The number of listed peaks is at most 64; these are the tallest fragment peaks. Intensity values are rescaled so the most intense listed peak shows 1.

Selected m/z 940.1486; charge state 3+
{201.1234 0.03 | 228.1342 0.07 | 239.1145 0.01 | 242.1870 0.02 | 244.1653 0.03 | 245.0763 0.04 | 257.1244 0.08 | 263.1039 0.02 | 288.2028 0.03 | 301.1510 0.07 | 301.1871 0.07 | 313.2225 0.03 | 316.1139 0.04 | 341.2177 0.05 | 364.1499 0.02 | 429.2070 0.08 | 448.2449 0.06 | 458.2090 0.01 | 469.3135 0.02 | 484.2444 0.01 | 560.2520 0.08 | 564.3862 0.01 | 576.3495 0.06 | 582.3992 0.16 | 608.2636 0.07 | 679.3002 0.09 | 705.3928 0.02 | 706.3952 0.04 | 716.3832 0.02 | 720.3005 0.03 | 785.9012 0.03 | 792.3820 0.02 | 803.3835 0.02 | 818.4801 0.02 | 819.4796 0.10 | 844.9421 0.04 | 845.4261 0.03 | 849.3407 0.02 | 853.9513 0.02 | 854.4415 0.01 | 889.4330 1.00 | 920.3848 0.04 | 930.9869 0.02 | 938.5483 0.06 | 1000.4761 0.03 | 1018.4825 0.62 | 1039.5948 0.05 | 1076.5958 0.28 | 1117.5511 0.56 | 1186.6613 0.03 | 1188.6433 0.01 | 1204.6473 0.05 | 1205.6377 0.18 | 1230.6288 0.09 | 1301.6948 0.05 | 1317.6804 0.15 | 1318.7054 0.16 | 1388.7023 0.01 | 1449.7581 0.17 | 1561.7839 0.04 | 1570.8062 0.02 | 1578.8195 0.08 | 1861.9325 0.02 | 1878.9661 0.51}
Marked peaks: 288.2028 = y2, 608.2636 = y4, 679.3002 = y5, 792.3820 = y6, 889.4330 = y7, 1018.4825 = y8, 1117.5511 = y9, 1230.6288 = y10, 1317.6804 = y11, 1388.7023 = y12, 228.1342 = b3, 341.2177 = b4, 469.3135 = b5, 582.3992 = b6, 938.5483 = b10, 1039.5948 = b11, 1186.6613 = b12, 1301.6948 = b13, 1000.4761 = y8-H2O, 564.3862 = b6-H2O, 1570.8062 = b16-H2O, 785.9012 = b16-H2O 2+, 313.2225 = a4, 201.1234 = int SL, 242.1870 = int IK, 245.0763 = int DE, 263.1039 = int FD, 316.1139 = int DEA, 364.1499 = int TFD, 458.2090 = int PAGMT
Matches: {"GGLIKLPAGMTFDEASLVEPLAC(+57.02)C(+57.02)IR": "99%"}
Elemental formula: C123H204N32O37S3
Backbone bonds with an ion: 18 of 25
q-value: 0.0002
Protein's organism: Nitrososphaera viennensis

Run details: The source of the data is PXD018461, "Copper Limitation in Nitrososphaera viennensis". The sample comes from Nitrososphaera viennensis EN76. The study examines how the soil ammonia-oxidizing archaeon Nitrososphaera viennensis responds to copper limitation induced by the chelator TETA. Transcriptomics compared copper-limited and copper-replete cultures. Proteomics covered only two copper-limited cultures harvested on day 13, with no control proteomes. Recorded for this sample: strain: EN76; material: cells; treatment: copper limitation (TETA chelator); time: 13 days; extract: TRIzol protein extract. Proteolysis: trypsin. Spectra were acquired on Q Exactive Plus. Charge deconvolution was applied to those fragments whose charge was readable.